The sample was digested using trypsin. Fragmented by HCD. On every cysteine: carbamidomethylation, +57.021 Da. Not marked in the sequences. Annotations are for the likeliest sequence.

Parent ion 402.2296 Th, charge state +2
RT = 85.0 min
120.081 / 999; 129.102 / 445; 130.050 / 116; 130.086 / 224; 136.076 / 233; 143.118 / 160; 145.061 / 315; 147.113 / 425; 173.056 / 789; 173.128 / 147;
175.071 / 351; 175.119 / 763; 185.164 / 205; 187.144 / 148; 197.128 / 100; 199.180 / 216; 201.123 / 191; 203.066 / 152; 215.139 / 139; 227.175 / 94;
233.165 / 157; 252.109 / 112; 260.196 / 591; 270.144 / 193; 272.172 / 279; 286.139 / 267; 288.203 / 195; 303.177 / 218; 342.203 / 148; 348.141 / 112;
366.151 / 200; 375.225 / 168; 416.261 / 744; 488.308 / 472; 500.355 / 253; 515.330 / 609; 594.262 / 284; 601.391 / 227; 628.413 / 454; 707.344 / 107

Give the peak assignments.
{"y1 +K": 147.113, "y2 +I": 260.196, "y3 +D": 375.225, "y4 +L": 488.308, "y5 +I": 601.391, "b2 +DS": 203.066, "y1-H2O": 129.102, "y1-NH3": 130.086, "a2": 175.071, "ILD internal": 342.203}

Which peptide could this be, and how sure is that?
{"DSILDIK": 0.99}

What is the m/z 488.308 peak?
The peak at m/z 488.308 belongs to y4, i.e. the last 4 residues (LDIK), charge 1+.

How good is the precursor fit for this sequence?
Against the calculated m/z of 402.2291, the error is +1.3 ppm.

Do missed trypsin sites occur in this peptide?
None were missed.

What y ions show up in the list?
y1, y2, y3, y4 and y5.